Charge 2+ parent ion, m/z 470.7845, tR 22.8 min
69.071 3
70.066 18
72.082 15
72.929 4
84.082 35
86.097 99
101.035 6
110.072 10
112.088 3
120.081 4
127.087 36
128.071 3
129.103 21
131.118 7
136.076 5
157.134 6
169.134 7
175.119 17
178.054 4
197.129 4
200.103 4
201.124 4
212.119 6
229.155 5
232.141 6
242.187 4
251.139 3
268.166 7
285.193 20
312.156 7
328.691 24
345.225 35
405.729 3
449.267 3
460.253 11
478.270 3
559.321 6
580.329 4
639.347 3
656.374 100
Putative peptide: IK(+43.01)PVDIGR (75%); (+43.01)-IKPVDIGR (10%)
Organism: Candidatus Nitrospira
Neutral mass: 939.554 Da
Assigned peaks (top candidate):
175.119,y1
232.141,y2
345.225,y3
460.253,y4
559.321,y5
656.374,y6
328.691,y6++
285.193,b2
639.347,y6-NH3
405.729,y7-NH3++
268.166,b2-NH3
169.134,PV-CO internal
197.129,PV internal
312.156,PVD internal
70.066,P immonium
72.082,V immonium
86.097,L/I immonium
112.088,R-NH3 immonium

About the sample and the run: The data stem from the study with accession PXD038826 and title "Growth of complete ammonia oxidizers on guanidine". Origin (species): Candidatus Nitrospira inopinata. Proteins were digested with trypsin. Recorded with HCD fragmentation (instrument: Q Exactive HF).